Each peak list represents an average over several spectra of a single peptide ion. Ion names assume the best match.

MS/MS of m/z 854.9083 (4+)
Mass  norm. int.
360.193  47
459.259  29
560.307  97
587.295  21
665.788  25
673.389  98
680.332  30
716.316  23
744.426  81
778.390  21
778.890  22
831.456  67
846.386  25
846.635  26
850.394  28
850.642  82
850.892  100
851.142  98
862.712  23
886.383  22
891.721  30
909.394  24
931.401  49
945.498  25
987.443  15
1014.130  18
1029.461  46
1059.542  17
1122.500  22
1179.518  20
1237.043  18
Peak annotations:
m/z 360.193: y3
m/z 459.259: y4
m/z 560.307: y5
m/z 587.295: y11++
m/z 665.788: b12++
m/z 673.389: y6
m/z 680.332: y12++
m/z 716.316: b13++
m/z 744.426: y7
m/z 778.390: y14++
m/z 778.890: y14++ 13C
m/z 831.456: y8
m/z 850.394: precursor-H2O++++
m/z 850.642: precursor-NH3++++
m/z 850.892: precursor-NH3++++ 13C
m/z 851.142: precursor-NH3++++ 13C2
m/z 862.712: b24+++
m/z 891.721: b25+++
m/z 931.401: b18++
m/z 945.498: y9
m/z 1029.461: b20++
m/z 1059.542: y10
m/z 1122.500: b21++
m/z 1179.518: b22++
Peptide candidates:
1) HRPSSGSNSSFWTTNSGAPVWNNNSALTVGQR (highly likely, 90%)
Explained intensity: 88%
Protein match: Catalase isozyme 1 (CAT1, P18122)
Position in protein: 6-37
Order taken from the database: H1-W12, T14-A18, P19-V20, G30-R32

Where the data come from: Species of origin: Zea mays. The fragmentation method was CID.